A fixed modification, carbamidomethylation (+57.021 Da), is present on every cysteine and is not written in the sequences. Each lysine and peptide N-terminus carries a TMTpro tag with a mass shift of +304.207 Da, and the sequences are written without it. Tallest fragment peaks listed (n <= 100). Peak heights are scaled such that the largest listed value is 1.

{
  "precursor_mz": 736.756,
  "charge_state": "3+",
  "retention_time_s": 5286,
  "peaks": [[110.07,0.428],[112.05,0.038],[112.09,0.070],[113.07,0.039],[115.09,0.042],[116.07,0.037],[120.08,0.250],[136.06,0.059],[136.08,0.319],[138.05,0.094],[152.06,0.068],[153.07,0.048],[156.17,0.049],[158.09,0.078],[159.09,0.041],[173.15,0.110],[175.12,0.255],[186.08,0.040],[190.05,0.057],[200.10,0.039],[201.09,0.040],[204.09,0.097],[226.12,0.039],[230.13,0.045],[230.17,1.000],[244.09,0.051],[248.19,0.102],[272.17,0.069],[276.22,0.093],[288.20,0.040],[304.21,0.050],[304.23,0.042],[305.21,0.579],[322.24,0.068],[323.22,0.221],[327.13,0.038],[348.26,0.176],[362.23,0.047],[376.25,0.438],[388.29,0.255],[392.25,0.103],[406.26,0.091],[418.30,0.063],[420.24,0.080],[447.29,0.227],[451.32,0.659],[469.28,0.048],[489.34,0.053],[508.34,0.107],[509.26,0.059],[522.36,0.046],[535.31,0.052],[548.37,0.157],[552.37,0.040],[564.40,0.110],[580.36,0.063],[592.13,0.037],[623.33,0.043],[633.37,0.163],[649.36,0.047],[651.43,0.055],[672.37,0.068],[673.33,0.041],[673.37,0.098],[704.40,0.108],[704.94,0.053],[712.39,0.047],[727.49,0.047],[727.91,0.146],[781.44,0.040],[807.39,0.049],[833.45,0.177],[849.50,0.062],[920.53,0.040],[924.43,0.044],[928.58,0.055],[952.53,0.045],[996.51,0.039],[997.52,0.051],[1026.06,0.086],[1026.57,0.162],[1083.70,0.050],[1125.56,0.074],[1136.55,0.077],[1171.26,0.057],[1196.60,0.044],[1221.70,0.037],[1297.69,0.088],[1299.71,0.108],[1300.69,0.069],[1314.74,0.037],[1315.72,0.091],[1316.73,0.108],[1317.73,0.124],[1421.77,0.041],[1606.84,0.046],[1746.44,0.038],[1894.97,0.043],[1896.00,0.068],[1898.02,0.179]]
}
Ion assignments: 451.32 -> y1, 1083.70 -> y4, 376.25 -> b1, 447.29 -> b2, 633.37 -> b3, 704.40 -> b4, 833.45 -> b5, 996.51 -> b6, 1125.56 -> b7, 1196.60 -> b8, 348.26 -> a1, 136.08 -> immonium Y, 159.09 -> immonium W, 305.21 -> intact tag
Possible identities:
1. AAWAEYEAEKK (prob. 98%)
Backbone bonds with an ion: 9 of 10
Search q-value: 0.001
From protein: Transcriptional regulator ATRX (ATRX, P46100)
Residues the ladder does not order: E9-K10

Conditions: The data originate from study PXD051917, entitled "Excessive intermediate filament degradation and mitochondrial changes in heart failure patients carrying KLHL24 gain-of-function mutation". The sample comes from Homo sapiens. The protease used was trypsin. Spectra from Orbitrap Exploris 480, fragmentation method HCD.